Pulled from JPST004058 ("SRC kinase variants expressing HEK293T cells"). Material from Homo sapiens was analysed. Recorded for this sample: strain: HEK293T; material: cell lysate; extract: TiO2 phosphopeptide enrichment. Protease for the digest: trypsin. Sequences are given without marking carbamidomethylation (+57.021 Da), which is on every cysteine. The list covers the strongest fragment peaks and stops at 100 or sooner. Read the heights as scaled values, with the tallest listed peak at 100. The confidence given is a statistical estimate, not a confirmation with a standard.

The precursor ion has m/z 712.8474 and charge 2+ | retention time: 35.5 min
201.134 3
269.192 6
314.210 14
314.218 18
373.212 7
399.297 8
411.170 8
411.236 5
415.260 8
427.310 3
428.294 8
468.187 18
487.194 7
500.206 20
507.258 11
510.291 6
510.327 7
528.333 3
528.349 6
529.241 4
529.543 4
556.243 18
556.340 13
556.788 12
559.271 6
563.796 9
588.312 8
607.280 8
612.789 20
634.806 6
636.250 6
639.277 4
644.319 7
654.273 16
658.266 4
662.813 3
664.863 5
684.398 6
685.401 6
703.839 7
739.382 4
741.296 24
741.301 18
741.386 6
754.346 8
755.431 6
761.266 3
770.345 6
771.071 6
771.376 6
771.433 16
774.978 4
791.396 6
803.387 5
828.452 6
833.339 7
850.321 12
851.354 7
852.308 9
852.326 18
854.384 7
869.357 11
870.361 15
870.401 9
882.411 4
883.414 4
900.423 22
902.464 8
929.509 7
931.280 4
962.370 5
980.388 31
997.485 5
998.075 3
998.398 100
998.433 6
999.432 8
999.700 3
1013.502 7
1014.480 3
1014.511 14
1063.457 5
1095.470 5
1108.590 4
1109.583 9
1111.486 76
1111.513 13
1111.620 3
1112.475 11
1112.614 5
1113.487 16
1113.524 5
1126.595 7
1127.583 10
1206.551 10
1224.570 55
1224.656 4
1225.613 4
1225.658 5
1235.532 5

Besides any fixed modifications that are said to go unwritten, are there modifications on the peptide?
Modified: yes (phosphorylation on S10).

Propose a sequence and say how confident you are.
TVIIEQSWGS(ph)PK
Conf.: almost certain

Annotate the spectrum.
b3+ 314.21; y3+ 411.17; y4+ 468.19; y9-H3PO4++ 507.26; y9++ 556.24; b5+ 556.34; y10-H3PO4++ 563.80; y10++ 612.79; y5-H2O+ 636.25; y5+ 654.27; b6+ 684.40; precursor-H2O++ 703.84; y6+ 741.30; y7-H3PO4+ 771.38; b7+ 771.43; y7-H2O+ 851.35; y7-NH3+ 852.33; y7+ 869.36; y8-H3PO4+ 900.42; y8-H2O+ 980.39; b9-NH3+ 997.49; y8+ 998.40; y9-H3PO4+ 1013.50; b9+ 1014.51; y9+ 1111.49; y10-H3PO4+ 1126.60; y10-H2O+ 1206.55; y10+ 1224.57; y11-H3PO4+ 1225.66

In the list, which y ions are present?
y3, y4, y5, y6, y7, y8, y9 and y10.

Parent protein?
60 kDa heat shock protein, mitochondrial (HSPD1, P10809), residues 61 to 72.

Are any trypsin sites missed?
No site was missed.